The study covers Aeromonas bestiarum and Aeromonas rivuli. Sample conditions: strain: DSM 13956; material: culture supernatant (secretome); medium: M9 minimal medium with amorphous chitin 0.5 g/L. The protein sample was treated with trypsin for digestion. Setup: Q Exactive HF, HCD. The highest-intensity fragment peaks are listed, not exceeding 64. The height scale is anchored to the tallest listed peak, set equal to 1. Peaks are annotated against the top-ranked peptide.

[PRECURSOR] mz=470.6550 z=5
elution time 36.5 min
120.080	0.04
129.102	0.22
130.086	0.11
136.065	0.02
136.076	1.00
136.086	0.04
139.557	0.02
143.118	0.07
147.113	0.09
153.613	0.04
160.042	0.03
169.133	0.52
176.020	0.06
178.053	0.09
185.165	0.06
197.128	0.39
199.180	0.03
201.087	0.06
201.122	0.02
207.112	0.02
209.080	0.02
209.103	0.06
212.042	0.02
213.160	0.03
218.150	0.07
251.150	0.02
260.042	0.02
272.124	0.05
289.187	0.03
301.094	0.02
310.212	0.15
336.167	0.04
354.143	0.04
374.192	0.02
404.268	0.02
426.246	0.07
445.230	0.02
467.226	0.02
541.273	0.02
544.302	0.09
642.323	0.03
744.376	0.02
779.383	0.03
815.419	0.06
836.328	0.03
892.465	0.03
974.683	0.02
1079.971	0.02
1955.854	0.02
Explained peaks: y1-H2O 129.102 | y1-NH3 130.086 | Imm-Y 136.076 | y1 147.113 | PV-CO internal 169.133 | VI-CO internal 185.165 | PV internal 197.128 | AE internal 201.087 | y2-NH3 201.122 | HA internal 209.103 | VI internal 213.160 | y2 218.150 | LH internal 251.150 | AEA internal 272.124 | y3 289.187 | IPV internal 310.212 | HTD internal 354.143 | b3 374.192 | y4 426.246 | b4 445.230 | LHTD internal 467.226 | y5 541.273 | b5 544.302 | y6 642.323 | b7 744.376 | y7 779.383 | b8 815.419 | y8 892.465
Assignment: HVHAVAEAYGIPVILHTDHAAK - 0.99
Chemical formula: C107H165N31O29 | Calculated monoisotopic mass: 2348.2389 Da | Error: -0.1 ppm | Explained intensity: 83% | Backbone bonds with an ion: 13 of 21 | Protein: Fructose-bisphosphate aldolase (fbaA, A0AAP4N2Q8)